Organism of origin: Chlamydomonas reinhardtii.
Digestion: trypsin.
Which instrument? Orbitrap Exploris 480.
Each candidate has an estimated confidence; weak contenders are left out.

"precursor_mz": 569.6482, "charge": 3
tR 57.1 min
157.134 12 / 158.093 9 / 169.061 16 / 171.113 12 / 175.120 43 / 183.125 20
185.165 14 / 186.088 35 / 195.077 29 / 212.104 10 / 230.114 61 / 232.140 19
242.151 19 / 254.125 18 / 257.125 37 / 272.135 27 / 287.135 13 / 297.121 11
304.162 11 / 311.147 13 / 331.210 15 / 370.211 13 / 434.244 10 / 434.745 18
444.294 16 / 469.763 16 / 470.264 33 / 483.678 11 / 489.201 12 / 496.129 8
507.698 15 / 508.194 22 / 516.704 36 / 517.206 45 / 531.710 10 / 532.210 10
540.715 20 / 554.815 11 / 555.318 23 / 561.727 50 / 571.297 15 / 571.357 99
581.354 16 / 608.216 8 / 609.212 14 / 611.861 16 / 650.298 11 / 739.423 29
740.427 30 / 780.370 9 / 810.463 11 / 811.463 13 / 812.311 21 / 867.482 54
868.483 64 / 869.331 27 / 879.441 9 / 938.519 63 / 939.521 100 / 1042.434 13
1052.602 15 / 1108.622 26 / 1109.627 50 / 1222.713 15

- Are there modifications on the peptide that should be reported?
  The answer is no.

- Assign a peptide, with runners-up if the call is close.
  TQGQALGIAGAGTHLVGR (almost certain)

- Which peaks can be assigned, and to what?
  {"938.519": "y10", "230.114": "b2", "867.482": "y9", "175.120": "y1", "257.125": "internal GQA", "186.088": "internal GAG", "739.423": "y7", "1108.622": "y12", "232.140": "y2", "242.151": "internal ALG", "581.354": "y5", "469.763": "y10^2", "444.294": "y4", "331.210": "y3", "287.135": "b3", "370.211": "y7^2", "810.463": "y8", "554.815": "y12^2", "212.104": "b2-H2O", "434.244": "y9^2", "158.093": "y1-NH3"}

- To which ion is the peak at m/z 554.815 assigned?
  The ion y12^2 gives the peak at m/z 554.815; it corresponds to the last 12 residues (GIAGAGTHLVGR), charge 2+.